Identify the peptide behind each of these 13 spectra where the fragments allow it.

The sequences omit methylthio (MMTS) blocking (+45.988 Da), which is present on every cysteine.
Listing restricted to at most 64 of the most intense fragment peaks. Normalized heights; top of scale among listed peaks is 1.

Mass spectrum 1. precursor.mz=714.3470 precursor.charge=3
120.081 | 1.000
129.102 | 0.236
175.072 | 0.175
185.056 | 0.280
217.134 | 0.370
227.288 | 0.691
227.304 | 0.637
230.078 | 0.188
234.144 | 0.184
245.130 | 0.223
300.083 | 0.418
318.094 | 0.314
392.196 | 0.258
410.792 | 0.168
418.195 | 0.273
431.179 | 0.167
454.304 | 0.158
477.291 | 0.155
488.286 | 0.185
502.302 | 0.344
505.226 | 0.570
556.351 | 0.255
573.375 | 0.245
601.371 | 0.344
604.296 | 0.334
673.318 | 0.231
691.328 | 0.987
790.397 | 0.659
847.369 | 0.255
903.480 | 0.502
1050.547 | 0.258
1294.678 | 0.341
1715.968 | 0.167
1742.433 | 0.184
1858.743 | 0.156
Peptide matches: {"DSDLTTDVPFFLVSVSS[Dehydrated]DSK": "low", "DSDLTTDVPFFLVSVSSD[Dehydrated]SK": "very low"}
These differ only in where the modification sits.
Observed mass: 2140.019 Da
Assignments (best match): 120.081 immonium F | 691.328 y7 | 790.397 y8 | 505.226 y5 | 903.480 y9 | 300.083 b3-H2O | 217.134 int(PF-CO) | 1294.678 y12 | 604.296 y6 | 318.094 b3 | 185.056 b2-H2O | 418.195 y4 | 392.196 int(PFF) | 1050.547 y10 | 847.369 b8 | 129.102 y1-H2O | 673.318 y7-H2O | 245.130 int(PF) | 234.144 y2 | 175.072 a2 | 431.179 b4

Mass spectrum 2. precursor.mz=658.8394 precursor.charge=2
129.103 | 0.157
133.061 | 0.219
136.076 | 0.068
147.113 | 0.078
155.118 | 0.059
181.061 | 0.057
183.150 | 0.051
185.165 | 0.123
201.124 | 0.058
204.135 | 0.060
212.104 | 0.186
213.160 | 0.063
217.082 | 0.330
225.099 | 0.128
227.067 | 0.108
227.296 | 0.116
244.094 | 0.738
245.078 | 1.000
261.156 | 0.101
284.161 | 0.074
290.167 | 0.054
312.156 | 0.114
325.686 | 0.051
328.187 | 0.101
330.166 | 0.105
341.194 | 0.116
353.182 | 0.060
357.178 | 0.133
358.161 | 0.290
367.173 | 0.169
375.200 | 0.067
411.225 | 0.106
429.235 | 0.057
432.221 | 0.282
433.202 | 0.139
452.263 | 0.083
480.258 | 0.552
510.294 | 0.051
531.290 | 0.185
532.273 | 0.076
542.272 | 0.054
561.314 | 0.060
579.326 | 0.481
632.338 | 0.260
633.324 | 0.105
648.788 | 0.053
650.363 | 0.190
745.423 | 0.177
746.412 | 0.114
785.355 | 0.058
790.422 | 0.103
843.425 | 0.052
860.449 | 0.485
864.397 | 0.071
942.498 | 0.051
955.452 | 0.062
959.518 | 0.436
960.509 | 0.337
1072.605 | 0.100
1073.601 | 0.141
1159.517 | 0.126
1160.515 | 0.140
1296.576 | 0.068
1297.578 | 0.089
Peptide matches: {"DQ[Deamidated]IVDLTVGNNK": "fairly high", "DQIVDLTVGNNK as its M+1 isotope": "very low"}
The 1 Da shift has two readings: isotope or deamidation.
Theoretical neutral mass: 1315.6620 Da; Intensity explained: 50%; Protein match: Keratin, type I cytoskeletal 9 (KRT9, P35527); Protein's organism: Homo sapiens; Observed mass: 1315.664 Da
Assignments (best match): 245.078 b2 | 480.258 y9++ | 860.449 y8 | 959.518 y9 | 217.082 a2 | 358.161 b3 | 432.221 y4 | 632.338 y6 | 531.290 y5 | 745.423 y7 | 129.103 y1-H2O | 185.165 int(IV-CO) | 227.067 b2-H2O | 330.166 a3 | 261.156 y2 | 328.187 int(IVD) | 1072.605 y10 | 147.113 y1 | 375.200 y3 | 213.160 int(IV) | 201.124 int(TV) | 429.235 int(VDLT) | 843.425 y8-NH3 | 942.498 y9-NH3

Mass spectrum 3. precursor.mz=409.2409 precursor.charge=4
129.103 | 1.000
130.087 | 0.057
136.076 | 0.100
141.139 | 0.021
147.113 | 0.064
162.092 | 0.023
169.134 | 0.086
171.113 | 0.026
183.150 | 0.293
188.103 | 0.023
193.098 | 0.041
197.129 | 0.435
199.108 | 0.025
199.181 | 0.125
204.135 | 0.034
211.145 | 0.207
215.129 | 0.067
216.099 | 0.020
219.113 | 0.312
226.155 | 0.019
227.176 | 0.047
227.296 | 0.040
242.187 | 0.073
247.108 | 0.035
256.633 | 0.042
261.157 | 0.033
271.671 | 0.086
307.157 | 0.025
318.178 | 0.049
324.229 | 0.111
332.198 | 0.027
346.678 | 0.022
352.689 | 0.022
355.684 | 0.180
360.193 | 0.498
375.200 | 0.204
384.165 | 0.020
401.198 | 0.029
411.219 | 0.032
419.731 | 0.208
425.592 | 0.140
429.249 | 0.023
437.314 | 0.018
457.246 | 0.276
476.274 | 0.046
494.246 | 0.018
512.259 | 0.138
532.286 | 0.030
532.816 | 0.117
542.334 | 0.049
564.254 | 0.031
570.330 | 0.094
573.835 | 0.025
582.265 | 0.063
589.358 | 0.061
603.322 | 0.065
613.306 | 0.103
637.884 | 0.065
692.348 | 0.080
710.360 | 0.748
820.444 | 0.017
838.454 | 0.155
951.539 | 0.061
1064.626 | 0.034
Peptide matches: {"[Delta:H(2)C(2)]-IGYPIIIKPTHGGGGK": "fairly high"}
Theoretical neutral mass: 1632.9352 Da; Intensity explained: 87%; Observed mass: 1632.934 Da
Assignments: 129.103 y1-H2O | 710.360 y8 | 360.193 b3 | 197.129 b2 | 183.150 int(PI-CO) | 457.246 b4 | 419.731 y9++ | 211.145 int(PI) | 375.200 y5 | 355.684 y8++ | 838.454 y9 | 425.592 y13+++ | 512.259 y6 | 199.181 int(II-CO) | 532.816 y11++ | 324.229 int(PII) | 613.306 y7 | 136.076 immonium Y | 570.330 b5 | 169.134 a2 | 692.348 y8-H2O | 242.187 int(IK) | 637.884 y13++ | 147.113 y1 | 951.539 y10 | 589.358 y12++ | 130.087 y1-NH3 | 542.334 a5 | 318.178 y4 | 227.176 int(II) | 476.274 y10++ | 256.633 y6++ | 204.135 y2 | 1064.626 y11 | 261.157 y3 | 411.219 y9-NH3++ | 332.198 a3 | 171.113 int(PT-CO) | 199.108 int(PT) | 307.157 y7++ | 429.249 a4 | 188.103 y5++ | 346.678 y8-H2O++ | 226.155 int(KP) | 437.314 int(PIII) | 820.444 y9-H2O

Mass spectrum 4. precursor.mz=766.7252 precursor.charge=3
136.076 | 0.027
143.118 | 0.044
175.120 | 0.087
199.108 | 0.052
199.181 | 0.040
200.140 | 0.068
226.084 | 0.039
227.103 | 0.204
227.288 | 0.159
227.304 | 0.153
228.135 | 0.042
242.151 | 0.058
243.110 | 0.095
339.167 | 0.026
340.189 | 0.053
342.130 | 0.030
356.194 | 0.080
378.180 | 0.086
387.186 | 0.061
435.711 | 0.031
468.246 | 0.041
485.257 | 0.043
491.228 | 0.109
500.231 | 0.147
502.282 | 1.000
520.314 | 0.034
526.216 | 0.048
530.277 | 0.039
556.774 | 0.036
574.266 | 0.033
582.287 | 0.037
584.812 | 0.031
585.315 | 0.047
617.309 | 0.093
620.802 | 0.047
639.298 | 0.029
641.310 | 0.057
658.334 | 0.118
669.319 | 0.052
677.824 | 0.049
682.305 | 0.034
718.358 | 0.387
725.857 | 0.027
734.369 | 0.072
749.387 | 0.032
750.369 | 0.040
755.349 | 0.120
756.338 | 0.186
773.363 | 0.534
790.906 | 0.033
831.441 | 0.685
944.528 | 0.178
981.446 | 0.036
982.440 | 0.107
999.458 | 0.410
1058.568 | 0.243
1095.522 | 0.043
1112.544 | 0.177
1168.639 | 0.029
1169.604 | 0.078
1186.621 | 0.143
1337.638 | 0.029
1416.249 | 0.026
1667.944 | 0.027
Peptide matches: {"QAK[Methyl]GMQDPEIQNILTDPVMR": "medium"}
Observed mass: 2297.154 Da
Assignments: 502.282 y4 | 831.441 y7 | 773.363 b7 | 999.458 b9 | 718.358 y6 | 1058.568 y9 | 227.103 int(PE) | 756.338 b7-NH3 | 944.528 y8 | 1112.544 b10 | 500.231 b9++ | 1186.621 y10 | 755.349 b7-H2O | 658.334 b6 | 491.228 b9-H2O++ | 982.440 b9-NH3 | 243.110 int(QN) | 617.309 y5 | 175.120 y1 | 378.180 b7-H2O++ | 356.194 int(IQN) | 1169.604 y10-NH3 | 734.369 b13++ | 200.140 int(K[Methyl]G) | 387.186 b7++ | 242.151 int(IQ) | 641.310 b6-NH3 | 340.189 int(PEI) | 199.108 int(PE-CO) | 669.319 b12-NH3++ | 677.824 b12++ | 620.802 b11++ | 485.257 y4-NH3 | 1095.522 b10-NH3 | 228.135 int(NI) | 468.246 int(PEIQ) | 530.277 b5 | 582.287 int(PEIQN) | 981.446 b9-H2O | 556.774 b10++ | 790.906 b14++ | 435.711 b8++ | 584.812 y10-H2O++ | 342.130 int(DPE) | 725.857 b13-NH3++

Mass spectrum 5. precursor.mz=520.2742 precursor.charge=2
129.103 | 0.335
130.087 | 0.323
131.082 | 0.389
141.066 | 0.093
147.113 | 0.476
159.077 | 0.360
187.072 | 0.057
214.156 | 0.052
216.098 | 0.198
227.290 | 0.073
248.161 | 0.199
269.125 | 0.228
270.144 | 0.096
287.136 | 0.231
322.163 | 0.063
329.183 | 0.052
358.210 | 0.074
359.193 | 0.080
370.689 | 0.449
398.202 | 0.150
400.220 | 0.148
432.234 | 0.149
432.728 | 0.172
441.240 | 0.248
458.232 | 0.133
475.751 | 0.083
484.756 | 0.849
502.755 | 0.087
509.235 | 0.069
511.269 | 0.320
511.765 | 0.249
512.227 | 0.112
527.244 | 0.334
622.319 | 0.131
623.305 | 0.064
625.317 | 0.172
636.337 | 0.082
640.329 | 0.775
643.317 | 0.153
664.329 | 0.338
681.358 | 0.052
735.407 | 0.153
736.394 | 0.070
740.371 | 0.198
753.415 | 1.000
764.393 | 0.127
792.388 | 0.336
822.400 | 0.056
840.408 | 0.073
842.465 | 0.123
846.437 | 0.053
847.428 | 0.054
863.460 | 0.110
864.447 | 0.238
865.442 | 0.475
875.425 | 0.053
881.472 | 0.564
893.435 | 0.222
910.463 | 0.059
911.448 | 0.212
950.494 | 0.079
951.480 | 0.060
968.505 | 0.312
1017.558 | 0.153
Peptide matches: {"ASQLLEQTK + a sodium ion in place of a proton (+21.982 Da) (site open)": "fairly high"}
Observed mass: 1038.534 Da
Assignments: 753.415 y6 | 484.756 y8++ | 640.329 y5 | 881.472 y7 | 147.113 y1 | 865.442 a8 | 131.082 a2 | 159.077 b2 | 664.329 b6 | 792.388 b7 | 129.103 y1-H2O | 527.244 y4 | 130.087 y1-NH3 | 511.269 parent-H2O++ | 968.505 y8 | 511.765 parent-NH3++ | 441.240 y7++ | 864.447 y7-NH3 | 287.136 b3 | 269.125 b3-H2O | 893.435 b8 | 248.161 y2 | 216.098 int(SQ) | 432.728 y7-NH3++ | 735.407 y6-H2O | 432.234 y7-H2O++ | 400.220 b4 | 622.319 y5-H2O | 764.393 a7 | 863.460 y7-H2O | 141.066 b2-H2O | 475.751 y8-H2O++ | 636.337 a6 | 359.193 y3-NH3 | 950.494 y8-H2O | 358.210 y3-H2O | 736.394 y6-NH3 | 509.235 y4-H2O | 623.305 y5-NH3 | 951.480 y8-NH3 | 875.425 b8-H2O | 329.183 int(SQL)

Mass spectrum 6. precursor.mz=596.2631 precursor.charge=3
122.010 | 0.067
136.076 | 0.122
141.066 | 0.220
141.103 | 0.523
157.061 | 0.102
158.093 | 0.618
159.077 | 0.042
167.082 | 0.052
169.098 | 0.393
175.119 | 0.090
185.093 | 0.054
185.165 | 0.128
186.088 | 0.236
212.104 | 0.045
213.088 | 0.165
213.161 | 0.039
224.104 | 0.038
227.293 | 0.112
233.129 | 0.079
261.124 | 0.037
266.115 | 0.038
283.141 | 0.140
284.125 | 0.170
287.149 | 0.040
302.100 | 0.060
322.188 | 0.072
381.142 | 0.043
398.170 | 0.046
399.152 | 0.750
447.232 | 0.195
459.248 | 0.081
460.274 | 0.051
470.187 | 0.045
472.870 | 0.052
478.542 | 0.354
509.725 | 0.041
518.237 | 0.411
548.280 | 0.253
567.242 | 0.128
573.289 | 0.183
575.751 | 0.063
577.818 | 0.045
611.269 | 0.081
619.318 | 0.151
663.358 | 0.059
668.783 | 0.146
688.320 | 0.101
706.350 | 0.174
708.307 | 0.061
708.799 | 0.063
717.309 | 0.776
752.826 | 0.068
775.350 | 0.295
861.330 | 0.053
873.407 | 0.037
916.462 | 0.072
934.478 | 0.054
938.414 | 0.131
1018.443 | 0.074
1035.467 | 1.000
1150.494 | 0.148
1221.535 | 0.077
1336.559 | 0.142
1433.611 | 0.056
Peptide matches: {"NAPAPN[Deamidated]ADPYSDNHFR": "high"}
Theoretical neutral mass: 1785.7707 Da; Intensity explained: 75%; Protein match: Phragmoplastin DRP1C (DRP1C, Q8LF21); Protein's organism: Arabidopsis thaliana; Observed mass: 1785.767 Da
Assignments: 1035.467 y8 | 717.309 y12++ | 399.152 int(PN[Deamidated]AD) | 158.093 a2 | 141.103 int(AP-CO) | 518.237 y8++ | 169.098 int(AP) | 775.350 y6 | 186.088 b2 | 573.289 y4 | 284.125 int(APN[Deamidated]) | 213.088 int(PN[Deamidated]) | 1150.494 y9 | 668.783 y11++ | 1336.559 y11 | 283.141 b3 | 938.414 y7 | 567.242 y9-NH3++ | 136.076 immonium Y | 688.320 y5 | 175.119 y1 | 459.248 y3 | 611.269 y10++ | 233.129 int(PY-CO) | 1221.535 y10 | 1018.443 y8-NH3 | 322.188 y2 | 752.826 y13++ | 575.751 y9++ | 708.799 y12-NH3++ | 708.307 y12-H2O++ | 302.100 int(N[Deamidated]AD) | 1433.611 y12 | 185.093 int(PN[Deamidated]-CO) | 509.725 y8-NH3++ | 287.149 y4++ | 266.115 b3-NH3 | 261.124 int(PY)

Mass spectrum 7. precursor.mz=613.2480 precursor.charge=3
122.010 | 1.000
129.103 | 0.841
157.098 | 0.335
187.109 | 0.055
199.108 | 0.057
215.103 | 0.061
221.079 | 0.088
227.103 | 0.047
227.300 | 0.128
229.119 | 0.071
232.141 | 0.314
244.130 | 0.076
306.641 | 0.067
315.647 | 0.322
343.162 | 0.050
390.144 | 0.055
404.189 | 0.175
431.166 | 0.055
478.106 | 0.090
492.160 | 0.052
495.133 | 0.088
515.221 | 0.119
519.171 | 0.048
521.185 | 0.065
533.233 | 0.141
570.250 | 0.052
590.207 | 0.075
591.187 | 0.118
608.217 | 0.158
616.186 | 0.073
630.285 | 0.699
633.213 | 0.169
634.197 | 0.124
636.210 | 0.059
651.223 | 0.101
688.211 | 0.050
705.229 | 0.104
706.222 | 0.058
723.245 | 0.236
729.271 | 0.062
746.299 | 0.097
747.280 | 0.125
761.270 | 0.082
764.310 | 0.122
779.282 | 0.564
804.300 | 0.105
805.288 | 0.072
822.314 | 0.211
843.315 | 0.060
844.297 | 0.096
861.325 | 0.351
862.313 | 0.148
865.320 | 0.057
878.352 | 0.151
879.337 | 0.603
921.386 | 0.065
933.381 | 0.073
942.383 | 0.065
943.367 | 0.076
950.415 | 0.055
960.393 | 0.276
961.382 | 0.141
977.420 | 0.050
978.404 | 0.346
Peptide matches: unassigned
Observed mass: 1836.722 Da

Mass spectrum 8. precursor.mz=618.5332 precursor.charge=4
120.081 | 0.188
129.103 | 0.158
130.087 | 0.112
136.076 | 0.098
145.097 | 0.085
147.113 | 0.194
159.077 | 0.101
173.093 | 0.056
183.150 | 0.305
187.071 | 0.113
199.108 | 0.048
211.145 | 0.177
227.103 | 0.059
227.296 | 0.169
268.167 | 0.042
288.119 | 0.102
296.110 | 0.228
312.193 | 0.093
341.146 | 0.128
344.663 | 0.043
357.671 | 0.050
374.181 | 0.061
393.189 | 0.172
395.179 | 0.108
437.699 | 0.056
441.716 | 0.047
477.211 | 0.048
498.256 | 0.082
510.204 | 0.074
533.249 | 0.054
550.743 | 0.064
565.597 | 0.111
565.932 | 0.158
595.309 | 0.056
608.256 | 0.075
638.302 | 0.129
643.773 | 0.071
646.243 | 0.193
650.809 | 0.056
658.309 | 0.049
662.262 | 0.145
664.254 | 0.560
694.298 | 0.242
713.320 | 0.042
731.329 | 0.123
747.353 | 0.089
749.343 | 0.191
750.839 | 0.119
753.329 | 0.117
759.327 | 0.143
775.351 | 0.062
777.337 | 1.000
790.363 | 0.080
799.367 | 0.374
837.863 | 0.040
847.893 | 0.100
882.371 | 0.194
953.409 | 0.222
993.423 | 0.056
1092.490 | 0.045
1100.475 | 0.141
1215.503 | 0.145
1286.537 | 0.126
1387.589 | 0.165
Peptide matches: {"DAIPENLPPLTADFAEDKDVCK, carrying an aluminium ion in place of three protons (+23.958 Da) at an undetermined site": "fairly high"}
Protein match: Albumin (ALB, P02769); Protein's organism: Bos taurus; Observed mass: 2470.104 Da
Assignments: 777.337 b7 | 664.254 b6 | 799.367 y14++ | 183.150 int(IP-CO) | 694.298 y12++ | 296.110 y2 | 953.409 y8 | 147.113 y1 | 882.371 y7 | 646.243 b6-H2O | 749.343 a7 | 120.081 immonium F | 211.145 int(IP) | 1387.589 y12 | 565.932 y15+++ isotope | 129.103 y1-H2O | 1215.503 y10 | 759.327 b7-H2O | 1100.475 y9 | 638.302 y5 | 1286.537 y11 | 750.839 y13++ | 753.329 y6 | 187.071 b2 | 130.087 y1-NH3 | 565.597 y15+++ | 395.179 y3 | 288.119 int(TAD) | 159.077 a2 | 847.893 y15++ | 312.193 int(PLT) | 145.097 int(TA-CO) | 498.256 int(PLTAD) | 790.363 y14-H2O++ | 608.256 y10++ | 510.204 y4 | 643.773 y11++ | 550.743 y9++ | 595.309 int(PPLTAD) | 173.093 int(TA) | 533.249 y14+++ | 477.211 y8++

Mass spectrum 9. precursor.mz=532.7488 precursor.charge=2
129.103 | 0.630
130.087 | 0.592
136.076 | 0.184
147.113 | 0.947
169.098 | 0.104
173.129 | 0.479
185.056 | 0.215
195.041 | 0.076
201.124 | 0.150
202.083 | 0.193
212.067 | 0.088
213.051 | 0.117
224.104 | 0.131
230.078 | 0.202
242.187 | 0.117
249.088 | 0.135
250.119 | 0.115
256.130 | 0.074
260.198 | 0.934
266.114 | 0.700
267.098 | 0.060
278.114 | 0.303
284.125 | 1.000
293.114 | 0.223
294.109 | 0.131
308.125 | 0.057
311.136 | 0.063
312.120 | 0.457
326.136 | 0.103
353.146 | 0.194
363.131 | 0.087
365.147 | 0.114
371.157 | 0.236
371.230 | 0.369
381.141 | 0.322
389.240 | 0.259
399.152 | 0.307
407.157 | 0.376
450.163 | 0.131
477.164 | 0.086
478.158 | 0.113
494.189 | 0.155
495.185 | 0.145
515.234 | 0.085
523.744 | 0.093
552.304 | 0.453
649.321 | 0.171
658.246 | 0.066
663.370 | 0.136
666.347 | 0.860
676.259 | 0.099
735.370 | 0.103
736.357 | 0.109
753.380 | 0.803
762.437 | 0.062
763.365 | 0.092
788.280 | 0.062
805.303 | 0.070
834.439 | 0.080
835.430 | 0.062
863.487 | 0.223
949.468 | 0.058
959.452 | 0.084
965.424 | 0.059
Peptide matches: {"DN[Ammonia-loss]VSNYELK": "very low"}
Observed mass: 1063.483 Da
Assignments: 284.125 a3 | 147.113 y1 | 260.198 y2 | 666.347 y5 | 753.380 y6 | 129.103 y1-H2O | 130.087 y1-NH3 | 312.120 b3 | 552.304 y4 | 407.157 int(NYE) | 371.230 y3-H2O | 381.141 b4-H2O | 399.152 b4 | 278.114 int(NY) | 389.240 y3 | 371.157 a4 | 293.114 int(YE) | 185.056 a2 | 202.083 int(SN) | 136.076 immonium Y | 649.321 y5-NH3 | 494.189 int(SNYE) | 495.185 b5-H2O | 294.109 b3-H2O | 242.187 y2-H2O | 213.051 b2 | 250.119 int(NY-CO) | 365.147 int(SNY) | 736.357 y6-NH3 | 735.370 y6-H2O | 676.259 b6 | 523.744 parent-H2O++ | 834.439 y7-H2O | 195.041 b2-H2O | 805.303 b7 | 658.246 b6-H2O | 788.280 b7-NH3 | 835.430 y7-NH3 | 949.468 y8

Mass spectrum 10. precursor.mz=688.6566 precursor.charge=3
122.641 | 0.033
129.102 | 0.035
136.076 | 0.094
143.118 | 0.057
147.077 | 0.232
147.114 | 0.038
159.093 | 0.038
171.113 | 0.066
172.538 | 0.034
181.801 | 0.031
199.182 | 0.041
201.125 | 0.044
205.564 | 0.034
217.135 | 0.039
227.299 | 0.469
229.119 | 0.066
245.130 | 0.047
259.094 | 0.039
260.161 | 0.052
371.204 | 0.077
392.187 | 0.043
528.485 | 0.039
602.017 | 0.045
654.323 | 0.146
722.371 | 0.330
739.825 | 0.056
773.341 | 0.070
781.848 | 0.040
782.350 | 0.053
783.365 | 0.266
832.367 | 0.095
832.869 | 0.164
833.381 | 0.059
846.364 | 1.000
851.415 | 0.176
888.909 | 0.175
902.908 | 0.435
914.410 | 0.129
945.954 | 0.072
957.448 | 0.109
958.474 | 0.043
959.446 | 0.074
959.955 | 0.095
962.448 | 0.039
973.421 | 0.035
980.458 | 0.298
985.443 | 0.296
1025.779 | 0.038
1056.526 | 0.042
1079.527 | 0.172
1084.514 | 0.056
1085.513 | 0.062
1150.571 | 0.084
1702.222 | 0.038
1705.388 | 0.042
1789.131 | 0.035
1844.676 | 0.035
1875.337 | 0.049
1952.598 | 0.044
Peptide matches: {"VDRPADEMAVEEPTEIIGA, carrying a sodium ion in place of a proton (+21.982 Da) at an undetermined site": "fairly high"}
Observed mass: 2062.948 Da
Assignments: 846.364 b15++ | 902.908 b16++ | 980.458 y9 | 985.443 b9 | 783.365 b7 | 147.077 y2 | 851.415 y8 | 1079.527 y10 | 654.323 b6 | 914.410 b8 | 957.448 a9 | 959.955 b17++ isotope | 1150.571 y11 | 371.204 b3 | 959.446 b17++ | 171.113 int(AV) | 229.119 int(VE) | 1085.513 b10 isotope | 143.118 int(AV-CO) | 1084.514 b10 | 782.350 b14++ isotope | 260.161 y3 | 201.125 int(VE-CO) | 392.187 b7++ | 781.848 b14++ | 962.448 y9-H2O

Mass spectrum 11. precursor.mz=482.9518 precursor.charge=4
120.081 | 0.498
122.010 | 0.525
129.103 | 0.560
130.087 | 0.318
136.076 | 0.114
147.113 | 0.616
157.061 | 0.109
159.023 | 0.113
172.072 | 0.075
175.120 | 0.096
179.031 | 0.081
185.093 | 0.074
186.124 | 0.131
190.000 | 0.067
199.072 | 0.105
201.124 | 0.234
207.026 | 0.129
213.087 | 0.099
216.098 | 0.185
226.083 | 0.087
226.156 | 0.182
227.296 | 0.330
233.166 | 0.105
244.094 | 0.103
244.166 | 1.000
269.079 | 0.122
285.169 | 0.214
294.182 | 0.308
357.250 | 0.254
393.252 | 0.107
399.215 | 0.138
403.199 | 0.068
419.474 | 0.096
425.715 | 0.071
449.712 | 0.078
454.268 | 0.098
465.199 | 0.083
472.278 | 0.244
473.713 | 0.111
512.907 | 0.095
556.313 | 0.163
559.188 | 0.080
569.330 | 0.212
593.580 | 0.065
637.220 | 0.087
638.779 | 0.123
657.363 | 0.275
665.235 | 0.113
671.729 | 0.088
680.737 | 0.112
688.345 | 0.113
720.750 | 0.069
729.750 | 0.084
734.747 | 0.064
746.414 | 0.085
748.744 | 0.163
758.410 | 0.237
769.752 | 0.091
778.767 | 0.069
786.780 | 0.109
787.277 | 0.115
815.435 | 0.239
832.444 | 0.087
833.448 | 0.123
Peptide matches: {"NECFLSHKDDSPDLPK plus a calcium ion in place of two protons (+37.947 Da), site not determined": "fairly high"}
Protein match: Albumin (ALB, P02769); Protein's organism: Bos taurus; Observed mass: 1927.778 Da
Assignments: 244.166 y2 | 147.113 y1 | 129.103 y1-H2O | 120.081 immonium F | 130.087 y1-NH3 | 357.250 y3 | 472.278 y4 | 201.124 int(LS) | 285.169 y5++ | 569.330 y5 | 216.098 a2 | 226.156 y2-H2O | 638.779 y11++ | 787.277 b13++ isotope | 680.737 b11++ | 786.780 b13++ | 244.094 b2 | 213.087 int(PD) | 454.268 y4-H2O | 512.907 y13+++ | 671.729 b11-H2O++ | 637.220 b10++ | 226.083 b2-H2O | 185.093 int(SP) | 720.750 b12-NH3++

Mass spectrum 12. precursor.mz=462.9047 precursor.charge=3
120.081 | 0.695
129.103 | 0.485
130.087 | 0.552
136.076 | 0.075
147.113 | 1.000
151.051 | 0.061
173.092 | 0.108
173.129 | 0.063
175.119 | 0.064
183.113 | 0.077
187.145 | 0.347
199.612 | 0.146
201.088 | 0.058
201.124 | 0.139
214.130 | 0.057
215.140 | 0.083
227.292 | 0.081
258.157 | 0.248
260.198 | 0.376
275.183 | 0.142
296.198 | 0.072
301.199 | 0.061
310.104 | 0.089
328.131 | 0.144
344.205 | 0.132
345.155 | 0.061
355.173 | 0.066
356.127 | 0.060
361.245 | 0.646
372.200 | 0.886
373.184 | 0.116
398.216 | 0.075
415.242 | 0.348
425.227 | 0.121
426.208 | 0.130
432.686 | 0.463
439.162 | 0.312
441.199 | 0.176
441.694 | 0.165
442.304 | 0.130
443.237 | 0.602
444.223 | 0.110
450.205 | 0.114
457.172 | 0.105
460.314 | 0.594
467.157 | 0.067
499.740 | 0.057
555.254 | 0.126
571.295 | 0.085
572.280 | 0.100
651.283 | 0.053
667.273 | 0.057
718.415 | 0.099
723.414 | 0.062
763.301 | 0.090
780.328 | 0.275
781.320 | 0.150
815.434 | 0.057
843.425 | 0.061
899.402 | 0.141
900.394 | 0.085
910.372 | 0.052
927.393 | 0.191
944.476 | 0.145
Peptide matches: {"RTAAENDFVTLK with a sodium ion in place of a proton (+21.982 Da) (unlocalised)": "fairly high"}
Protein match: Keratin, type II cytoskeletal 2 epidermal (KRT2, P35908); Protein's organism: Homo sapiens; Observed mass: 1385.692 Da
Assignments: 147.113 y1 | 120.081 immonium F | 361.245 y3 | 460.314 y4 | 130.087 y1-NH3 | 129.103 y1-H2O | 260.198 y2 | 187.145 int(TL-CO) | 780.328 b7 | 258.157 b2 | 927.393 b8 | 899.402 a8 | 201.124 int(VT) | 442.304 y4-H2O | 555.254 b10-H2O++ | 173.092 int(TA) | 763.301 b7-NH3 | 215.140 int(TL) | 183.113 int(VT-H2O) | 173.129 int(VT-CO) | 301.199 a3 | 910.372 b8-NH3

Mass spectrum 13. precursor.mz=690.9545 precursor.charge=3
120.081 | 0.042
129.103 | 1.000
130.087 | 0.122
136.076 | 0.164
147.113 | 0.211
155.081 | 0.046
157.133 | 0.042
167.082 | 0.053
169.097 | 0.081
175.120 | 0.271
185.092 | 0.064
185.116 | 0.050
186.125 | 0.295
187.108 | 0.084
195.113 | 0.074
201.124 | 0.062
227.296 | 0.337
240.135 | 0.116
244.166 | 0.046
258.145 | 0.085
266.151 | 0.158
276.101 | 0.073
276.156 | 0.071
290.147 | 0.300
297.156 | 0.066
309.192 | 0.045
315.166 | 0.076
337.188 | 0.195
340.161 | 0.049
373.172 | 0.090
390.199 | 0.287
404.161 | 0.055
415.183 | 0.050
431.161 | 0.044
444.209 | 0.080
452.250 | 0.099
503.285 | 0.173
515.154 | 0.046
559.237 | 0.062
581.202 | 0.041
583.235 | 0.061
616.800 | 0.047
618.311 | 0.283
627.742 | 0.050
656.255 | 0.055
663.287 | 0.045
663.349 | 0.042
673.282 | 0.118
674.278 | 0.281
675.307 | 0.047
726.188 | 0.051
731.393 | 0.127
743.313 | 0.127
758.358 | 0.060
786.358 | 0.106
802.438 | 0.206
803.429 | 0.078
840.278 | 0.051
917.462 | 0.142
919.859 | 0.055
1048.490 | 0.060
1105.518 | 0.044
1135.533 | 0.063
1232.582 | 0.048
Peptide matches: {"GKEEDNLPSMDALDINEK plus an iron(III) ion in place of three protons (+52.911 Da), site not determined": "fairly high"}
Observed mass: 2069.842 Da
Assignments: 129.103 y1-H2O | 186.125 b2 | 390.199 y3 | 618.311 y5 | 147.113 y1 | 802.438 y7 | 503.285 y4 | 917.462 y8 | 731.393 y6 | 130.087 y1-NH3 | 373.172 y3-NH3 | 258.145 y2-H2O | 169.097 b2-NH3 | 444.209 b4 | 315.166 b3 | 276.156 y2 | 297.156 b3-H2O | 1135.533 y10 | 1048.490 y9 | 726.188 b6 | 415.183 int(DALD) | 1232.582 y11 | 616.800 y11++ | 431.161 int(PSMD)

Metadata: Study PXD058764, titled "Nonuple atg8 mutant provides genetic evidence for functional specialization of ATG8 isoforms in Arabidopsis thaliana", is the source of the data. Species: Arabidopsis thaliana. Sample details: strain: Col-0; material: seedlings, 7-day-old; extract: streptavidin pull-down of biotinylated proteins, on-bead trypsin digest. Peptides were produced with trypsin as the protease. Data were collected with HCD fragmentation on Orbitrap Exploris 480.